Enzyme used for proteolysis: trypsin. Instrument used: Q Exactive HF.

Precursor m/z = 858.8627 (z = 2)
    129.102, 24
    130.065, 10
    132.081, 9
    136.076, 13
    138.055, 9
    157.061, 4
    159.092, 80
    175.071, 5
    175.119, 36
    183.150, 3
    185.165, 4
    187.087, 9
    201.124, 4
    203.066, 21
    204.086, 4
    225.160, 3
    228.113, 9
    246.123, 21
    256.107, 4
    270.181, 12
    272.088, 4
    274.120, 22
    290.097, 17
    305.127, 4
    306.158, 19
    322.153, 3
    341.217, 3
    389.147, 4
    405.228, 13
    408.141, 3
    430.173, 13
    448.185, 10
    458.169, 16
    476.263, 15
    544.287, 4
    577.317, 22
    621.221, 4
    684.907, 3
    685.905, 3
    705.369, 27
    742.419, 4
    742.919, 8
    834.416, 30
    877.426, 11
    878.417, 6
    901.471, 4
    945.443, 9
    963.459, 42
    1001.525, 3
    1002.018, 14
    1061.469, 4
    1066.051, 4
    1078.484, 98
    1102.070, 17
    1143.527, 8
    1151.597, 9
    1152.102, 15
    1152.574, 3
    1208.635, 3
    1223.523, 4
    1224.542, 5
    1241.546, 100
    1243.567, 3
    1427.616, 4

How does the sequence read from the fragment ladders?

The precursor has m/z 858.8627 and charge 2+, which gives a neutral mass of 1715.711 Da.

y series, C-terminal residue first, counted from water plus a proton (19.018):
y1 175.119: +156.101 = R
y2 306.158: +131.039 = M
y3 405.228: +99.070 = V
y4 476.263: +71.035 = A
y5 577.317: +101.054 = T
y6 705.369: +128.052 = Q
y7 834.416: +129.047 = E
y8 963.459: +129.043 = E
y9 1078.484: +115.025 = D
y10 1241.546: +163.062 = Y
y11 1427.616: +186.070 = W
Interval from the last y ion to the full peptide (MH+): 289.10 = residues left unassigned

Beginning at a proton (1.007), read the b ions from the N-terminus:
b2 203.066: +202.059 = a gap (could be A + M, or D + S, in either order)
b3 290.097: +87.031 = S

From these steps alone: {202.059}SWYDEEQTAVMR.

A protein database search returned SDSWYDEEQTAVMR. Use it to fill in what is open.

202.059 Da is SD, whose residues add up to 202.059.
Calculated mass 1715.710 Da; observed 1715.711 Da.

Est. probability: 0.99
Fragment annotation: 136.08 immonium Y | 159.09 immonium W | 175.07 a2 | 175.12 y1 | 203.07 b2 | 246.12 internal SW-CO | 256.11 internal SW-H2O | 272.09 b3-H2O | 274.12 internal SW | 290.10 b3 | 306.16 y2 | 389.15 internal DSW | 405.23 y3 | 408.14 internal YDE | 458.17 b4-H2O | 476.26 y4 | 577.32 y5 | 621.22 b5-H2O | 705.37 y6 | 834.42 y7 | 945.44 y8-H2O | 963.46 y8 | 1061.47 y9-NH3 | 1078.48 y9 | 1223.52 y10-H2O | 1241.55 y10 | 1427.62 y11